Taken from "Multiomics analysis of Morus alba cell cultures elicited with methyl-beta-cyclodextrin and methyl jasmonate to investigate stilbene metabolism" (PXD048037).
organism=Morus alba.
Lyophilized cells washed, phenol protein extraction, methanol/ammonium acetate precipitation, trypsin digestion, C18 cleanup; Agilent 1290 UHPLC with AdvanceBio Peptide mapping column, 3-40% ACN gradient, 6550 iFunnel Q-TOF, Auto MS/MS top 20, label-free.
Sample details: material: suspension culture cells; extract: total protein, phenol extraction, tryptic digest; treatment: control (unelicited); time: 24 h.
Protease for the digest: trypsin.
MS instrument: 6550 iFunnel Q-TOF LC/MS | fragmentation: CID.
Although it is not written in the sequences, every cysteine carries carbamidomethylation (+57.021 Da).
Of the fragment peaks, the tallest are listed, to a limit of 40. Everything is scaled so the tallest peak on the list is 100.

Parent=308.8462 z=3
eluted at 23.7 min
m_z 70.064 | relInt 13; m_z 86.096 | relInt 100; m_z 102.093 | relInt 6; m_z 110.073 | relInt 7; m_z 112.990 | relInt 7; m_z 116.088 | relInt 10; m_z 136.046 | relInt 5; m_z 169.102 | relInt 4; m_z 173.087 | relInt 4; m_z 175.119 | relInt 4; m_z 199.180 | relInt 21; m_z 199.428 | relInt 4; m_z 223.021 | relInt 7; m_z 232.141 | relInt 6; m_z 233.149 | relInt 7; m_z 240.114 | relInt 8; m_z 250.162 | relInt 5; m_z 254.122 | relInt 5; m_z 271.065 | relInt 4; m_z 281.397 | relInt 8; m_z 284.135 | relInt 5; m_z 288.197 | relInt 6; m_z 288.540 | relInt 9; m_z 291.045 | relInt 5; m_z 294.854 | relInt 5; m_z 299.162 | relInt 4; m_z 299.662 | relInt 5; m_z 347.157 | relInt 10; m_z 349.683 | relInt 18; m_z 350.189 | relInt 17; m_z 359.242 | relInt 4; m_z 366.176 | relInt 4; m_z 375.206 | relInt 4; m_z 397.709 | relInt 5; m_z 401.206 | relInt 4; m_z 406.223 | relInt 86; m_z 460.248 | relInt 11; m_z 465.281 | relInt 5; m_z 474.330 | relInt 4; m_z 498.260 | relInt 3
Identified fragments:
175.119 y1
232.141 y2
460.248 y4
299.162 y5²⁺
349.683 y6²⁺
406.223 y7²⁺
465.281 b4
233.149 b4²⁺
397.709 y7-NH3²⁺
199.180 a2
366.176 int HLD
86.096 imm(L/I)
110.073 imm(H)
Peptide: ILTHLDGR [probable]
Mods: none; Error: -2.3 ppm; Backbone bonds with an ion: 6 of 7; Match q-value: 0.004; Source protein: DnaJ-like protein (L484_012593, W9QKT3); Location: 290-297